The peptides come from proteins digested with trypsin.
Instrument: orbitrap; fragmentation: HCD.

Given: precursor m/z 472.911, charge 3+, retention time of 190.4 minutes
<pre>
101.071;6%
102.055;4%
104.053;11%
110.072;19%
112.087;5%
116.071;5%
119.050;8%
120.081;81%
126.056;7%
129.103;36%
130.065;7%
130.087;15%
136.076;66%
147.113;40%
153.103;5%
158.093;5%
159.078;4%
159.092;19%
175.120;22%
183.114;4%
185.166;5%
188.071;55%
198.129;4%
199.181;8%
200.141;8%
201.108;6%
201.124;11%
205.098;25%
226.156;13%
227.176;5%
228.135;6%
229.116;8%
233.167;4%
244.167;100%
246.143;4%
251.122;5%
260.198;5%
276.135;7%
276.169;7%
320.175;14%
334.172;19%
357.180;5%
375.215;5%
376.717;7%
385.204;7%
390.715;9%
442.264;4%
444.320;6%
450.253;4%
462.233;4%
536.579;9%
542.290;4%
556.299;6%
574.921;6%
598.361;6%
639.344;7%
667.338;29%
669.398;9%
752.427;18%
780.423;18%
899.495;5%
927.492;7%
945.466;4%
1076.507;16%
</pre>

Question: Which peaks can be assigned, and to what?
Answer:
y1: 147.113
y2: 244.167
b3: 385.204
b6: 667.338
b6^2: 334.172
b7: 780.423
b7^2: 390.715
b8: 927.492
y1-18: 129.103
y1-17: 130.087
y2-18: 226.156
a2: 201.108
a6: 639.344
a7: 752.427
a8: 899.495
imm Q: 101.071
imm M: 104.053
imm R-17: 112.087
imm F: 120.081

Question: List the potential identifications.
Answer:
#1 PMRPGQLFMDPK [high]

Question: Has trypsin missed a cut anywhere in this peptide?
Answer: The peptide contains none.